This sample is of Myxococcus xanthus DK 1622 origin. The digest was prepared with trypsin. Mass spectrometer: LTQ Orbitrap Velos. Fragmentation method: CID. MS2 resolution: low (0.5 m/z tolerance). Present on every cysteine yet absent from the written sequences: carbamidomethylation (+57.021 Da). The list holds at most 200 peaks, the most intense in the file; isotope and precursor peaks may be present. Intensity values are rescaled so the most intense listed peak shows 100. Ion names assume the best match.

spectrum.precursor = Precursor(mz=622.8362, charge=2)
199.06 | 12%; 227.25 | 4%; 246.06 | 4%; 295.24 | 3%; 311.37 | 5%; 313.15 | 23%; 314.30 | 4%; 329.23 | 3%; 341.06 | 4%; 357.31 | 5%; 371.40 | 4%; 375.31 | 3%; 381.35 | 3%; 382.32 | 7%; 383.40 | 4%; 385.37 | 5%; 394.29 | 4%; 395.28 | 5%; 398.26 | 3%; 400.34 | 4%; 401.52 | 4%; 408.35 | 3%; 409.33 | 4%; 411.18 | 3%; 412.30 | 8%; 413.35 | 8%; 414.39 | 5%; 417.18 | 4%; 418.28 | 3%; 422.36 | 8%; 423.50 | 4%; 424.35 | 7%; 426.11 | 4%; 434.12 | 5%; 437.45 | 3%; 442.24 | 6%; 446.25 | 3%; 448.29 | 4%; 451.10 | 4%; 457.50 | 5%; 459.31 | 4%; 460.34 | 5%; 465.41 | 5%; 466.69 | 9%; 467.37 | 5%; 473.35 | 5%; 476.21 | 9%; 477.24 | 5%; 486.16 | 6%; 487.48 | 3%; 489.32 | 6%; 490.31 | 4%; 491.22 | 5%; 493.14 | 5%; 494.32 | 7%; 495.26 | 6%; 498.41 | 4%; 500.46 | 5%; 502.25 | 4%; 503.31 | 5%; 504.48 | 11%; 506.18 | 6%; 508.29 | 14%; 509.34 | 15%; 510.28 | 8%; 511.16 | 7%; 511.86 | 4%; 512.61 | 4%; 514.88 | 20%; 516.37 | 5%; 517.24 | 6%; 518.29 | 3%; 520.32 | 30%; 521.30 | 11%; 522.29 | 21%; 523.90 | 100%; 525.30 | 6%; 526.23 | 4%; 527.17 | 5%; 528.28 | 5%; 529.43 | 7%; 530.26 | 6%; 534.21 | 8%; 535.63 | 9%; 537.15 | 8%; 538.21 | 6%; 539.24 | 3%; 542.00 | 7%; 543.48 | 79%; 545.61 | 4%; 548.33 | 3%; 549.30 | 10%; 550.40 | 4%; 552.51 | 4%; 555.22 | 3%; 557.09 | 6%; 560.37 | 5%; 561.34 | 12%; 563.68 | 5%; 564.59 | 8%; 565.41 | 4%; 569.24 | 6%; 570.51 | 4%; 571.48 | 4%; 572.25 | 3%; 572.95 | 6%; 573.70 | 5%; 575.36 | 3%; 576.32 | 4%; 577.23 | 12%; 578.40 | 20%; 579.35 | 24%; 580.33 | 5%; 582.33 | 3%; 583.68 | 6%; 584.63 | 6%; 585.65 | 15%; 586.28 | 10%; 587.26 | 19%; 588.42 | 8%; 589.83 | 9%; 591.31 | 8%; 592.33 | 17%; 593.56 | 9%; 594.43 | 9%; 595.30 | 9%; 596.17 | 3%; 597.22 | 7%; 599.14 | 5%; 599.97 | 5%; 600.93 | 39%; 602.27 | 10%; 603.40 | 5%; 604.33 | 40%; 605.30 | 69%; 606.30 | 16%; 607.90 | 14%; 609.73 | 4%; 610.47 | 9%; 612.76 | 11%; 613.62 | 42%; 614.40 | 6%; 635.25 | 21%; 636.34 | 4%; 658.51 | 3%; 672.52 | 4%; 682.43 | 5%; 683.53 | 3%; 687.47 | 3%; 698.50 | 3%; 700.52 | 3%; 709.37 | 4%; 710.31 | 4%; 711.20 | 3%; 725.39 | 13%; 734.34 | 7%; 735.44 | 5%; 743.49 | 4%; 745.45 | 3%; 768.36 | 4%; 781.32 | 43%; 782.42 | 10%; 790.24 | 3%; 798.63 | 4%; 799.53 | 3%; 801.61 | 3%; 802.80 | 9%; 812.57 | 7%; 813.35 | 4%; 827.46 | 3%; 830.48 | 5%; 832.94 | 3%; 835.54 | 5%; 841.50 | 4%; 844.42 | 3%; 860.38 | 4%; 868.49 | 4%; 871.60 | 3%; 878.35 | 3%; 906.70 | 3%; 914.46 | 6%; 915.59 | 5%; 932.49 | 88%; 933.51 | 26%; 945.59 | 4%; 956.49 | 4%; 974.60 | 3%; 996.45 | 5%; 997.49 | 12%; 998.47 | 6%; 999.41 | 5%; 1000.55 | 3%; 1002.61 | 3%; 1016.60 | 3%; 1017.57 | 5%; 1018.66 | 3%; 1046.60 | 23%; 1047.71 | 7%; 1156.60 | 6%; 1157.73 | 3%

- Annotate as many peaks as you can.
  y4 (520.32) | y5 +D (635.25) | y6 +V (734.34) | y8 +PT (932.49) | y8^2 (466.69) | y9 +N (1046.60) | y9^2 (523.90) | b2 +VV (199.06) | b3 +N (313.15) | b6 +PTV (610.47) | b7 +D (725.39) | y8-H2O (914.46) | b6-H2O (592.33) | parent-H2O^2 (613.62) | y4+i (521.30) | y5+i (636.34) | y8-H2O+i (915.59) | y8+i (933.51) | y9+i (1047.71)

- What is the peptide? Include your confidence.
  VVNPTVDPTFR
Reliability: 99%
Not ruled out: none

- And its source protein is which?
  Phosphoglucomutase (pgm, Q1D2S8), residues 255 to 265.

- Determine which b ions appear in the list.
  b2, b3, b6 and b7.

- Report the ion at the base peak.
  Ion y9^2 is the peak at m/z 523.90: the last 9 residues (NPTVDPTFR), charge 2+.